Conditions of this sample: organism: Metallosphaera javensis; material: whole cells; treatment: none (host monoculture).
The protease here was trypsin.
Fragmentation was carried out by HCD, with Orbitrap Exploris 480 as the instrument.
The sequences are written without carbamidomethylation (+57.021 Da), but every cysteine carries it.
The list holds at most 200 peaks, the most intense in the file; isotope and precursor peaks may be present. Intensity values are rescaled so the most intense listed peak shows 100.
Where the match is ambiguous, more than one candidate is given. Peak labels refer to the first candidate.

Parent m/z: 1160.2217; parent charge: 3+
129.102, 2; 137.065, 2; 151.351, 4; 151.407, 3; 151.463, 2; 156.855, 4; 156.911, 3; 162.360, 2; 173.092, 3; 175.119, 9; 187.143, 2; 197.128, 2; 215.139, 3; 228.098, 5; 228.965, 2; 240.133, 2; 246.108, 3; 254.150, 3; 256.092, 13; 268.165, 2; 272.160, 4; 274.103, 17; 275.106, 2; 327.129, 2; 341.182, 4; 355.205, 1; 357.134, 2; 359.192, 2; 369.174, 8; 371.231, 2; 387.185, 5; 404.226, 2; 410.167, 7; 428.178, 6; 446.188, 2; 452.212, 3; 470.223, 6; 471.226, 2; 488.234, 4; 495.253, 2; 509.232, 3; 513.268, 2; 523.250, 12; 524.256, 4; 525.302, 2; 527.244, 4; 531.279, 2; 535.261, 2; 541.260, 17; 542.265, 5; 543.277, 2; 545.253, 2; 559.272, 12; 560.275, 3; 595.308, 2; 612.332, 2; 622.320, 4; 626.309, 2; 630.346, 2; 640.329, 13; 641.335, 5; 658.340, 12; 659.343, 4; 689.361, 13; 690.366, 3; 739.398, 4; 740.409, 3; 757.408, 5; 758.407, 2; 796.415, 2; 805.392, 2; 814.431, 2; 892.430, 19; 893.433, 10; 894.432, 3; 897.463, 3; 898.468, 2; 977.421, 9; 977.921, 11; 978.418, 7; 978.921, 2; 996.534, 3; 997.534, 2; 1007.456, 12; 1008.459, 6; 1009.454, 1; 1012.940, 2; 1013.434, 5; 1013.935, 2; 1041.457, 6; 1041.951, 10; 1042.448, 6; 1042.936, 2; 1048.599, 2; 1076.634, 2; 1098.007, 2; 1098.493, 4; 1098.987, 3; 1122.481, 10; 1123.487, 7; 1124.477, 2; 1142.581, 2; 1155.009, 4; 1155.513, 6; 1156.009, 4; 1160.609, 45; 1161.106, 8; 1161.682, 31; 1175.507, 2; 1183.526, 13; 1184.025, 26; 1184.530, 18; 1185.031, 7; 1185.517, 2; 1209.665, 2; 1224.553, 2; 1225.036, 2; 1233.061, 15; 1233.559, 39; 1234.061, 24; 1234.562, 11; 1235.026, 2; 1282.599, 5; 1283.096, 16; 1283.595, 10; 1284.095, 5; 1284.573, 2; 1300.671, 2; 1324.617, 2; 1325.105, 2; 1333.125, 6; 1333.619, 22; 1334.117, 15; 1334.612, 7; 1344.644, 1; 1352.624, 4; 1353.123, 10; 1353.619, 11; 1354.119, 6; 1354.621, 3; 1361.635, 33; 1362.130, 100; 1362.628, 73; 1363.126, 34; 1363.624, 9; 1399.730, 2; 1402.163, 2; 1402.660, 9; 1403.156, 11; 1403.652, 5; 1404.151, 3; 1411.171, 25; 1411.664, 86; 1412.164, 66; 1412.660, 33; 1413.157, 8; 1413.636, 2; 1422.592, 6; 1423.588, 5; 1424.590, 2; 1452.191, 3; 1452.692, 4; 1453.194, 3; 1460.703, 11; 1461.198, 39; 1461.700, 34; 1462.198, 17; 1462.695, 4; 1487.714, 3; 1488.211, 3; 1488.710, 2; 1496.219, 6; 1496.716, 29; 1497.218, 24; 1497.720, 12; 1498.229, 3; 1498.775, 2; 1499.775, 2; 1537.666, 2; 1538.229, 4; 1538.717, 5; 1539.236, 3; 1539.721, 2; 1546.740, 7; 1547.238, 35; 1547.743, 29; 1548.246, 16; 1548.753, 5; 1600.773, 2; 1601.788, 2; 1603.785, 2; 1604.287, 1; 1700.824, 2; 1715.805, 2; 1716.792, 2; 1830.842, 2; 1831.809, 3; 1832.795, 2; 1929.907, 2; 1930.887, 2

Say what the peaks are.
175.119 = y1 +R; 404.226 = y4 +SAA; 535.261 = y5 +M; 805.392 = y8 +GNV; 892.430 = y9 +S; 1007.456 = y10 +D; 1122.481 = y11 +D; 1422.592 = y14 +AND; 977.421 = y18 2+; 1012.940 = y19 2+ +A; 1041.457 = y20 2+ +G; 1098.007 = y21 2+ +L; 1155.009 = y22 2+ +N; 1183.526 = y23 2+ +G; 1233.061 = y24 2+ +V; 1282.599 = y25 2+ +V; 1333.125 = y26 2+ +T; 1361.635 = y27 2+ +G; 1411.171 = y28 2+ +V; 1460.703 = y29 2+ +V; 1496.219 = y30 2+ +A; 1546.740 = y31 2+ +T; 274.103 = b3 +DGT; 387.185 = b4 +I; 488.234 = b5 +T; 559.272 = b6 +A; 658.340 = b7 +V; 757.408 = b8 +V; 814.431 = b9 +G; 1538.229 = b31 2+; 1224.553 = y24-NH3 2+; 1324.617 = y26-NH3 2+; 1352.624 = y27-H2O 2+; 1353.123 = y27-NH3 2+; 1402.163 = y28-H2O 2+; 1402.660 = y28-NH3 2+; 1452.191 = y29-NH3 2+; 1487.714 = y30-NH3 2+; 256.092 = b3-H2O; 369.174 = b4-H2O; 470.223 = b5-H2O; 541.260 = b6-H2O; 640.329 = b7-H2O; 739.398 = b8-H2O; 796.415 = b9-H2O; 897.463 = b10-H2O; 996.534 = b11-H2O; 246.108 = a3; 359.192 = a4; 531.279 = a6; 630.346 = a7; 254.150 = GTI-H2O internal; 272.160 = GTI internal; 371.231 = TAVV internal; 275.106 = b3 13C; 471.226 = b5-H2O 13C; 542.265 = b6-H2O 13C; 560.275 = b6 13C; 641.335 = b7-H2O 13C; 659.343 = b7 13C; 758.407 = b8 13C; 893.433 = y9 13C; 894.432 = y9 13C2; 898.468 = b10-H2O 13C; 977.921 = y18 2+ 13C; 978.418 = y18 2+ 13C2; 978.921 = y18 2+ 13C3; 997.534 = b11-H2O 13C; 1008.459 = y10 13C; 1009.454 = y10 13C2; 1013.434 = y19 2+ 13C; 1013.935 = y19 2+ 13C2; 1041.951 = y20 2+ 13C; 1042.448 = y20 2+ 13C2; 1123.487 = y11 13C; 1155.513 = y22 2+ 13C; 1156.009 = y22 2+ 13C2; 1184.025 = y23 2+ 13C; 1184.530 = y23 2+ 13C2; 1185.031 = y23 2+ 13C3; 1233.559 = y24 2+ 13C; 1234.061 = y24 2+ 13C2; 1234.562 = y24 2+ 13C3; 1283.096 = y25 2+ 13C; 1283.595 = y25 2+ 13C2; 1284.095 = y25 2+ 13C3; 1353.619 = y27-NH3 2+ 13C; 1354.119 = y27-NH3 2+ 13C2; 1354.621 = y27-NH3 2+ 13C3; 1362.130 = y27 2+ 13C; 1362.628 = y27 2+ 13C2; 1363.126 = y27 2+ 13C3; 1403.156 = y28-NH3 2+ 13C; 1403.652 = y28-NH3 2+ 13C2; 1404.151 = y28-NH3 2+ 13C3; 1423.588 = y14 13C; 1424.590 = y14 13C2; 1452.692 = y29-NH3 2+ 13C; 1453.194 = y29-NH3 2+ 13C2; 1488.211 = y30-NH3 2+ 13C; 1488.710 = y30-NH3 2+ 13C2

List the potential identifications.
DGTITAVVGTVVGNLGAPYRDANDDDSGNVMSAAR - 0.99

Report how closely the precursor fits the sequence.
Compared with the calculated m/z (1160.2216), the error amounts to +0.1 ppm.

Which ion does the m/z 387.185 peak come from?
The identity of the m/z 387.185 peak is b4: the first 4 residues (DGTI), charge 1+.

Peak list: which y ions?
y1, y4, y5, y8, y9, y10, y11, y14, y18, y19, y20, y21, y22, y23, y24, y25, y26, y27, y28, y29, y30 and y31.

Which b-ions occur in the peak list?
b3, b4, b5, b6, b7, b8, b9 and b31.